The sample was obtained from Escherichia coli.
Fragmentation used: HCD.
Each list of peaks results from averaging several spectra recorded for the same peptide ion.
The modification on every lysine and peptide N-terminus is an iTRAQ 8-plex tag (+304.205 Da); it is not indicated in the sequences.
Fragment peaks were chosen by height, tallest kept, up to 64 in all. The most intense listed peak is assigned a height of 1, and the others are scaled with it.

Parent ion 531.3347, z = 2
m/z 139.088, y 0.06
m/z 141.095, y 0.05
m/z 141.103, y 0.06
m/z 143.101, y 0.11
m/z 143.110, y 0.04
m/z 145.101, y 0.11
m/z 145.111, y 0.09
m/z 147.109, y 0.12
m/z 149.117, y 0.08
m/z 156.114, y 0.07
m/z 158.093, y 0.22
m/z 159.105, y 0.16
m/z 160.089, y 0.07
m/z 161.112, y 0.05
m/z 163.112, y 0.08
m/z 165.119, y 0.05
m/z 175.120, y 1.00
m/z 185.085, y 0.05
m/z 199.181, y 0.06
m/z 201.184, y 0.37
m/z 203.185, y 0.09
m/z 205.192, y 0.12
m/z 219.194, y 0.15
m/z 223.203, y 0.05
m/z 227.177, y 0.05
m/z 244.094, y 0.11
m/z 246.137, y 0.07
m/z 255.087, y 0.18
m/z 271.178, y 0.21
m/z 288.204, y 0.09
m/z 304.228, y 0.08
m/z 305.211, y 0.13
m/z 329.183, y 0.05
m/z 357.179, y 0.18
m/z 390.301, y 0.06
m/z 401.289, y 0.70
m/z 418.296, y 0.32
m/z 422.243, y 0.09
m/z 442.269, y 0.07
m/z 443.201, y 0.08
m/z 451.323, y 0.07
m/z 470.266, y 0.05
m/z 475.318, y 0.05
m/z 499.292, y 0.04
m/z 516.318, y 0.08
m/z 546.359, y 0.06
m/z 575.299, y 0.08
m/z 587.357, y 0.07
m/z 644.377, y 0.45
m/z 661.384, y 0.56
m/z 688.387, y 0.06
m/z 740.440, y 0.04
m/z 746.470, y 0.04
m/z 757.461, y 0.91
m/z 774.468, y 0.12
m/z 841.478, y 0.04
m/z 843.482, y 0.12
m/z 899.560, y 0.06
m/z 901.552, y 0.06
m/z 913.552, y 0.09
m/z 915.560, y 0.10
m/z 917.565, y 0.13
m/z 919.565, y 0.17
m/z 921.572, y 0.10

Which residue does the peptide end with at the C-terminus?
Arginine (R)

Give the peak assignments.
y1-NH3 at 158.093 | y1 at 175.120 | internal IL-CO at 199.181 | internal IL at 227.177 | internal GAD at 244.094 | y2-NH3 at 271.178 | y2 at 288.204 | cleaved tag at 305.211 | internal GADI at 357.179 | a1 at 390.301 | y3 at 401.289 | b1 at 418.296 | b2 at 475.318 | y4-NH3 at 499.292 | y4 at 516.318 | b3 at 546.359 | y5 at 587.357 | y6 at 644.377 | b4 at 661.384 | a5 at 746.470 | b5 at 774.468

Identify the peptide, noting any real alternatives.
LGADILR 0.99

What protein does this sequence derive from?
Isoleucine--tRNA ligase (ileS, P00956), residues 620 to 626.

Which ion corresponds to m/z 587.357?
At m/z 587.357 the ion is y5, which denotes the last 5 residues (ADILR), charge 1+.

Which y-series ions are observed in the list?
y1, y2, y3, y4, y5 and y6.